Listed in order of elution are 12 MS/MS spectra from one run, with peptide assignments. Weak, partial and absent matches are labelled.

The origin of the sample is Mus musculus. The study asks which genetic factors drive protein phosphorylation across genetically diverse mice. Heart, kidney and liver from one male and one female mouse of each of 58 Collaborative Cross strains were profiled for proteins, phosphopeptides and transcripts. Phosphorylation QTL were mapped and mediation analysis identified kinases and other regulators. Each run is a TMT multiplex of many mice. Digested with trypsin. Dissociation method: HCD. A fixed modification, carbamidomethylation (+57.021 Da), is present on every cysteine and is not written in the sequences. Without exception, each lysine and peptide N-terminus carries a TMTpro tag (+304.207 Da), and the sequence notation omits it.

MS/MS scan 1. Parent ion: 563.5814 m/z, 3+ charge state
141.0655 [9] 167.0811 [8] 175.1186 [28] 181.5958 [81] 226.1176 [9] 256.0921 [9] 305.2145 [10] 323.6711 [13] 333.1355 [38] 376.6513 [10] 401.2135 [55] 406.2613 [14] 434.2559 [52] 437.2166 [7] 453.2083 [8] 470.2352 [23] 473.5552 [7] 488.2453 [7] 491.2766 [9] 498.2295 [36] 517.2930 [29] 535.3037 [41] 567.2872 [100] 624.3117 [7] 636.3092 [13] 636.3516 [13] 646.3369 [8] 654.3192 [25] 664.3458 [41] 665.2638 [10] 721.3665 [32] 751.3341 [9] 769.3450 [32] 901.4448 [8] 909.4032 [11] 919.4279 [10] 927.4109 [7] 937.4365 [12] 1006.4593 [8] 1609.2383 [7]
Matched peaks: y1 at 175.1186 | y3 at 401.2135 | y5 at 665.2638 | y5++ at 333.1355 | y6++ at 376.6513 | b1 at 434.2559 | b2 at 535.3037 | b3 at 664.3458 | b4 at 721.3665 | b6 at 937.4365 | y4-H3PO4 at 470.2352 | y5-H3PO4 at 567.2872 | y6-H3PO4 at 654.3192 | y7-H3PO4 at 769.3450 | y9-H3PO4 at 927.4109 | b2-H2O at 517.2930 | b3-H2O at 646.3369 | b6-H2O at 919.4279 | b7-H2O at 1006.4593 | a1 at 406.2613 | a3 at 636.3516 | tag ion at 305.2145
First choice: ETEGTDSPS[Phospho]PER
Confidence: 99%

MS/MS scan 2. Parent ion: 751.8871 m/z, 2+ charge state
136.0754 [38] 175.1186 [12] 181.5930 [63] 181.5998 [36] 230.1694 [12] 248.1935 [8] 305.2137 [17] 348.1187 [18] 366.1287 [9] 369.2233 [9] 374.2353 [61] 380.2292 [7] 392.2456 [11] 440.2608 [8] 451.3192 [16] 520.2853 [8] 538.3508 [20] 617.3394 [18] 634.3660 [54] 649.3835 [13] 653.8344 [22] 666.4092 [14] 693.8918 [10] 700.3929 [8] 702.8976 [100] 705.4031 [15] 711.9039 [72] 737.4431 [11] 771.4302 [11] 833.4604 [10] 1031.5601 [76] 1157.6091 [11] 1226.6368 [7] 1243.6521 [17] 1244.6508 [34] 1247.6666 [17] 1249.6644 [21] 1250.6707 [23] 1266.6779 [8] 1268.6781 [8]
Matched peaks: y1 at 175.1186 | y4 at 440.2608 | y6 at 634.3660 | y7 at 705.4031 | y8 at 833.4604 | y10 at 1031.5601 | y5-NH3 at 520.2853 | y6-NH3 at 617.3394 | b4-H3PO4 at 700.3929 | b5-H3PO4 at 771.4302 | parent-H3PO4++ at 702.8976 | tag ion at 305.2137
First choice: S[Phospho]PTQAPPPPAR
Confidence: 99%

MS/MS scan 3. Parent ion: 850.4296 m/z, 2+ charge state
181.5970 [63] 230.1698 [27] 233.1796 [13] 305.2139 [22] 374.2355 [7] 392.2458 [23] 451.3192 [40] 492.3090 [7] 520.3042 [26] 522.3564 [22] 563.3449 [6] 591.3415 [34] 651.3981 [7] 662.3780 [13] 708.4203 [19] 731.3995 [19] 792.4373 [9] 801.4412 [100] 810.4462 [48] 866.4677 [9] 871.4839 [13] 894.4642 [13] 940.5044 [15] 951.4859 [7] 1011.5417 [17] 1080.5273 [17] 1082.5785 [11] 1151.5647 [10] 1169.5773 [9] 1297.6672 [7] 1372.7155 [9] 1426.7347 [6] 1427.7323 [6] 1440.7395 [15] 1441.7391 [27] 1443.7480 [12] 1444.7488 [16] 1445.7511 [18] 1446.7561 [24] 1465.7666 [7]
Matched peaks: y1 at 451.3192 | y2 at 522.3564 | y3 at 651.3981 | y4 at 708.4203 | y5 at 871.4839 | b1 at 392.2458 | b2 at 520.3042 | b3 at 591.3415 | b4 at 662.3780 | y6-H3PO4 at 940.5044 | y7-H3PO4 at 1011.5417 | y8-H3PO4 at 1082.5785 | b5-H3PO4 at 731.3995 | b6-H3PO4 at 894.4642 | b7-H3PO4 at 951.4859 | b8-H3PO4 at 1080.5273 | b9-H3PO4 at 1151.5647 | a2 at 492.3090 | a3 at 563.3449 | parent-H3PO4++ at 801.4412 | tag ion at 305.2139
First choice: SQAAS[Phospho]YGEAK
Confidence: 99%

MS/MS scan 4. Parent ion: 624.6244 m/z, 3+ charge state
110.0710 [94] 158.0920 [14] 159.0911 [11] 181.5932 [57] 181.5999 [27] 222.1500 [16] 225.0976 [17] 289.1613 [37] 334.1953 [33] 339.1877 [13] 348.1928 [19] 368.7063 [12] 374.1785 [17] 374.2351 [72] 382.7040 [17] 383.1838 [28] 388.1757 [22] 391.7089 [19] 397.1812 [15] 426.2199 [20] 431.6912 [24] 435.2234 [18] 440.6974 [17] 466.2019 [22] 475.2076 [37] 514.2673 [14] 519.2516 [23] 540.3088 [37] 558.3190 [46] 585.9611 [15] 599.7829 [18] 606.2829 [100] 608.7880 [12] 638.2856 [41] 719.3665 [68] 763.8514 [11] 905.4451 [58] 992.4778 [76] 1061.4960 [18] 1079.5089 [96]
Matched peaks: y3 at 289.1613 | y5 at 519.2516 | y6 at 606.2829 | y7 at 719.3665 | y8 at 905.4451 | y9 at 992.4778 | y10 at 1079.5089 | y11++ at 608.7880 | b4++ at 397.1812 | b5++ at 440.6974 | y1-NH3 at 158.0920 | y10-H2O at 1061.4960 | y11-H2O++ at 599.7829 | b3-H3PO4 at 558.3190 | b3-H2O at 638.2856 | b4-H3PO4++ at 348.1928 | b4-H2O++ at 388.1757 | b5-H3PO4++ at 391.7089 | b5-H2O++ at 431.6912 | b6-H3PO4++ at 435.2234 | b6-H2O++ at 475.2076 | int SH at 225.0976 | imm. H at 110.0710 | imm. W at 159.0911
First choice: S[Phospho]PSHSSWLSTEGGR
Confidence: 99%

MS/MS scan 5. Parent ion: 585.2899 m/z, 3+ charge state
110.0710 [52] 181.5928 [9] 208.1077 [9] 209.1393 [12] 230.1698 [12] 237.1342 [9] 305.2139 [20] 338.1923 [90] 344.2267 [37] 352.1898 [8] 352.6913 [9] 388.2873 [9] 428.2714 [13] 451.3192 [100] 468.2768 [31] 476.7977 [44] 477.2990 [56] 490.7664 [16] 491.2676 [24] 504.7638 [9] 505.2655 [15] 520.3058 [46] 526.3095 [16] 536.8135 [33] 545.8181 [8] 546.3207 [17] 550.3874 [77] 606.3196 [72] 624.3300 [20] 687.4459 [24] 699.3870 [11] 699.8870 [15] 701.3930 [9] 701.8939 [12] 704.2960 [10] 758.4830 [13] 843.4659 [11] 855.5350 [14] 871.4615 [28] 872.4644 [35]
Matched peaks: y1 at 451.3192 | y2 at 550.3874 | y3 at 687.4459 | y3++ at 344.2267 | y4 at 758.4830 | y5 at 855.5350 | y5++ at 428.2714 | y6++ at 476.7977 | b1 at 468.2768 | b3-H3PO4 at 704.2960 | imm. H at 110.0710 | tag ion at 305.2139
First choice: YS[Phospho]S[Phospho]PPAHVK
Confidence: 98%

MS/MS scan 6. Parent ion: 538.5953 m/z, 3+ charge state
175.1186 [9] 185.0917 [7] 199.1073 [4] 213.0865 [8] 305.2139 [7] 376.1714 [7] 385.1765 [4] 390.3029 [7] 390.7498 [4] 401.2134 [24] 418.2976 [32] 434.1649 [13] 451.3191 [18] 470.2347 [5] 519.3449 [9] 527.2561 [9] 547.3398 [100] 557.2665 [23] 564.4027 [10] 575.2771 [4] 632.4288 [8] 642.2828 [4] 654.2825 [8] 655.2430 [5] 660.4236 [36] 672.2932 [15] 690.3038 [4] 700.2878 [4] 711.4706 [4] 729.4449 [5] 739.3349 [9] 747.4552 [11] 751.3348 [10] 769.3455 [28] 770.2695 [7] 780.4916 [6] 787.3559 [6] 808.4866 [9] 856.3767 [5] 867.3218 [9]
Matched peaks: y1 at 175.1186 | y3 at 401.2134 | y5 at 655.2430 | y6 at 770.2695 | y7 at 867.3218 | y7++ at 434.1649 | b1 at 418.2976 | b2 at 547.3398 | b3 at 660.4236 | b4 at 747.4552 | y4-H3PO4 at 470.2347 | y5-H3PO4 at 557.2665 | y6-H3PO4 at 672.2932 | y7-H3PO4 at 769.3455 | y7-H3PO4++ at 385.1765 | y8-H3PO4 at 856.3767 | b4-H2O at 729.4449 | a1 at 390.3029 | a2 at 519.3449 | a3 at 632.4288 | int SP at 185.0917 | int PD at 213.0865 | tag ion at 305.2139
First choice: LEISPDSS[Phospho]PER
Confidence: 95%

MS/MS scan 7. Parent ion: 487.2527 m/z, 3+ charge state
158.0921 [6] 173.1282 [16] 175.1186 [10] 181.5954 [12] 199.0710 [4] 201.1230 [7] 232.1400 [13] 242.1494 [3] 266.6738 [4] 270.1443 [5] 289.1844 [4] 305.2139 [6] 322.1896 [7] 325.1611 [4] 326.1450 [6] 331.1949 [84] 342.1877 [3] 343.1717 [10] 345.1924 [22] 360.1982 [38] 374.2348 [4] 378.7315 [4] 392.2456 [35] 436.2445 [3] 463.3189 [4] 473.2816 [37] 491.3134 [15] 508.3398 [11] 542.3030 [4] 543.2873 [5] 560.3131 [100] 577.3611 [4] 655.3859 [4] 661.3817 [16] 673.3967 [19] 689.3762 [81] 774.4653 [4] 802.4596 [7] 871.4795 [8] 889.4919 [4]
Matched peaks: y1 at 175.1186 | y2 at 232.1400 | y3 at 360.1982 | y4 at 473.2816 | y5 at 560.3131 | y6 at 673.3967 | b1 at 392.2456 | b2 at 491.3134 | y1-NH3 at 158.0921 | y3-H2O at 342.1877 | y3-NH3 at 343.1717 | y5-H2O at 542.3030 | y5-NH3 at 543.2873 | y6-H2O at 655.3859 | b4-H3PO4 at 689.3762 | b5-H3PO4 at 802.4596 | b6-H3PO4 at 889.4919 | a2 at 463.3189 | int LS-CO at 173.1282 | int LS at 201.1230 | int LQ at 242.1494 | tag ion at 305.2139
First choice: SVS[Phospho]ELSLQGR
Confidence: 99%

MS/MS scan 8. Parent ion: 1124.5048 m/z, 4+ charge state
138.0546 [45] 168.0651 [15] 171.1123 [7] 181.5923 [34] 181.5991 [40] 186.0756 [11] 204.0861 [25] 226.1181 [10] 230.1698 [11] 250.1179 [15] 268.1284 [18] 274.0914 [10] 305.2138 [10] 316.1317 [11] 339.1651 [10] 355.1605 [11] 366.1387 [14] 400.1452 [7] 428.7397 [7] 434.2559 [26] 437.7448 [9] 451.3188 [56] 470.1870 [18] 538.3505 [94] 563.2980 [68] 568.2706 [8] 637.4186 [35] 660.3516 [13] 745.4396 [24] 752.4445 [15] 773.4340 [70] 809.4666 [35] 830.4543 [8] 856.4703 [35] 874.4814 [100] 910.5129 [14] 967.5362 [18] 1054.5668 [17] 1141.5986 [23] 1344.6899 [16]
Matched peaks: y1 at 451.3188 | y2 at 538.3505 | y3 at 637.4186 | y4 at 752.4445 | y5 at 809.4666 | y6 at 910.5129 | y7 at 967.5362 | y8 at 1054.5668 | y9 at 1141.5986 | b1 at 434.2559 | b2 at 563.2980 | b3 at 660.3516 | b4 at 773.4340 | b5 at 874.4814 | b11 at 1344.6899 | b5-H2O at 856.4703 | a4 at 745.4396 | int PQ at 226.1181 | int PQE at 355.1605 | int PQED at 470.1870 | tag ion at 305.2138
First choice: EEPITPTSAGGPMS[Phospho]PQEDEAEEESDNELSSGTGDVSK
Confidence: 70%
Other possibilities: EEPITPTSAGGPMSPQEDEAEEES[Phospho]DNELSSGTGDVSK (15%); something else (15%)
These differ only in where the modification sits.

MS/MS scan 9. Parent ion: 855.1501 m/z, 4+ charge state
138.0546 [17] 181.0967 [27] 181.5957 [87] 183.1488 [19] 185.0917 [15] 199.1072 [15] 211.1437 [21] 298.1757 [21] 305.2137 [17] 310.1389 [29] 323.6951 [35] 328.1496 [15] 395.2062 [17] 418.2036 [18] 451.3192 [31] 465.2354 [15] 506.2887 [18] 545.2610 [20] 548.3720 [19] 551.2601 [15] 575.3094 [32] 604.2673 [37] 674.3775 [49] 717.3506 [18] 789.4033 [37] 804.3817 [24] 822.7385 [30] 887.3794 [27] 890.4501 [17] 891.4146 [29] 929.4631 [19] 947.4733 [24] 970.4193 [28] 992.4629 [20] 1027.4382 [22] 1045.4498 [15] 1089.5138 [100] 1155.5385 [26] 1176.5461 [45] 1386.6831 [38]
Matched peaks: y3 at 418.2036 | y5 at 604.2673 | y6 at 717.3506 | y7 at 804.3817 | y8 at 891.4146 | y9 at 992.4629 | y10 at 1089.5138 | y10++ at 545.2610 | y11 at 1176.5461 | y13 at 1386.6831 | b2 at 506.2887 | b5 at 887.3794 | b7 at 1045.4498 | b3-H3PO4 at 575.3094 | b4-H3PO4 at 674.3775 | b5-H3PO4 at 789.4033 | b6-H3PO4 at 890.4501 | b6-H2O at 970.4193 | b7-H3PO4 at 947.4733 | b7-H2O at 1027.4382 | int TP-H2O at 181.0967 | int PL-CO at 183.1488 | int PS at 185.0917 | int TP at 199.1072 | int PL at 211.1437 | int PLS at 298.1757 | int PTE-H2O at 310.1389 | int PTE at 328.1496 | tag ion at 305.2137
First choice: SNS[Phospho]VDTGPSSSLSTPTEPLSPTSSLGEERN
Confidence: 95%

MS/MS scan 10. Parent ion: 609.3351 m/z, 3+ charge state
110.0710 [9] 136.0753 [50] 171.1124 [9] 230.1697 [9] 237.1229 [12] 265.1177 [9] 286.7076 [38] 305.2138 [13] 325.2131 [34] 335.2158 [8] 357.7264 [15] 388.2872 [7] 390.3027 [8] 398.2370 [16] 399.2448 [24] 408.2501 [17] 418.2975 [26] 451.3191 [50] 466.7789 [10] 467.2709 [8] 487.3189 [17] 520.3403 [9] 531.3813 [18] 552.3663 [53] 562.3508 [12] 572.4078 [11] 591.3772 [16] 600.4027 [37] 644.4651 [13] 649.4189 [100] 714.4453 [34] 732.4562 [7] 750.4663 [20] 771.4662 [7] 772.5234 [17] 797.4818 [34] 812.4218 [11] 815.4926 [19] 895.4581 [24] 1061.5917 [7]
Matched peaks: y1 at 451.3191 | y2 at 552.3663 | y3 at 649.4189 | y3++ at 325.2131 | y4 at 750.4663 | b1 at 418.2975 | b4 at 812.4218 | y4-H2O at 732.4562 | b2-H3PO4 at 487.3189 | b3-H3PO4 at 600.4027 | b4-H3PO4 at 714.4453 | b5-H3PO4 at 815.4926 | b5-H2O at 895.4581 | a1 at 390.3027 | int TY-CO at 237.1229 | int TY at 265.1177 | imm. Y at 136.0753 | tag ion at 305.2138
First choice: IS[Phospho]LNTYTPTK
Confidence: 99%

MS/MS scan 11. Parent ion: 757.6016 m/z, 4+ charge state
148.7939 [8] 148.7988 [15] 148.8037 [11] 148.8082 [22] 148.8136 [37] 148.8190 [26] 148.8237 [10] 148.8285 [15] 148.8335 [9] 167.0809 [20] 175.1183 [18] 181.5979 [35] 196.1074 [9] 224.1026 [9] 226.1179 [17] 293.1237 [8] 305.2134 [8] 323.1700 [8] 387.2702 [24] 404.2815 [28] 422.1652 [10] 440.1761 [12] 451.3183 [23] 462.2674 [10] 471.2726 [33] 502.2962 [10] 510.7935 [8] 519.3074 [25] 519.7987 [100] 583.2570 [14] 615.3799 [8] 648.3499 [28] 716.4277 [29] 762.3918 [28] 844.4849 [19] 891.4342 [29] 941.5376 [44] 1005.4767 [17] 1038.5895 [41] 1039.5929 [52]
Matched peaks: y1 at 175.1183 | y3 at 387.2702 | y4 at 502.2962 | y5 at 615.3799 | y6 at 716.4277 | y7 at 844.4849 | y8 at 941.5376 | y8++ at 471.2726 | y9 at 1038.5895 | y9++ at 519.7987 | b1 at 404.2815 | b2 at 519.3074 | b3 at 648.3499 | b4 at 762.3918 | b5 at 891.4342 | b6 at 1005.4767 | y8-H2O++ at 462.2674 | y9-H2O++ at 510.7935 | int PQ at 226.1179 | int PPQ at 323.1700 | tag ion at 305.2134 | y9 iso1 at 1039.5929
First choice: VDENENCSSLGS[Phospho]PSEPPQTLDLVR
Confidence: 65%
Other possibilities: VDENENCSS[Phospho]LGSPSEPPQTLDLVR (15%); VDENENCS[Phospho]SLGSPSEPPQTLDLVR (10%); VDENENCSSLGSPS[Phospho]EPPQTLDLVR (10%)
These differ only in where the modification sits.

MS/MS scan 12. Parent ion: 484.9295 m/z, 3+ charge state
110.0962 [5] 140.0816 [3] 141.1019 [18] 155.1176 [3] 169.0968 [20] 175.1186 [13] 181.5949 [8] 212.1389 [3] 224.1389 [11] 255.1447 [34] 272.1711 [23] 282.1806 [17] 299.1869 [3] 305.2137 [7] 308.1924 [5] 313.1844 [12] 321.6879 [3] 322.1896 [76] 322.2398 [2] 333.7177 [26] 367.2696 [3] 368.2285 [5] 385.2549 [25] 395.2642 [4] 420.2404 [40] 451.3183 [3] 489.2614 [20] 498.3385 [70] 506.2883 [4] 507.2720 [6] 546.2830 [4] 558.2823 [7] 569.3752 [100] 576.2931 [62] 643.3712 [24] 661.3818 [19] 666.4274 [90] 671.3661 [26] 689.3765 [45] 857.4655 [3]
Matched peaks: y1 at 175.1186 | y2 at 272.1711 | y3 at 385.2549 | y4 at 498.3385 | y5 at 569.3752 | y6 at 666.4274 | y6++ at 333.7177 | b1 at 420.2404 | b2 at 507.2720 | y2-NH3 at 255.1447 | y3-NH3 at 368.2285 | b2-H2O at 489.2614 | b3-H3PO4 at 576.2931 | b4-H3PO4 at 689.3765 | b6-H3PO4 at 857.4655 | int PA-CO at 141.1019 | int PA at 169.0968 | int LPA at 282.1806 | int LPAL at 395.2642 | tag ion at 305.2137
First choice: DSS[Phospho]LPALLPR
Confidence: 98%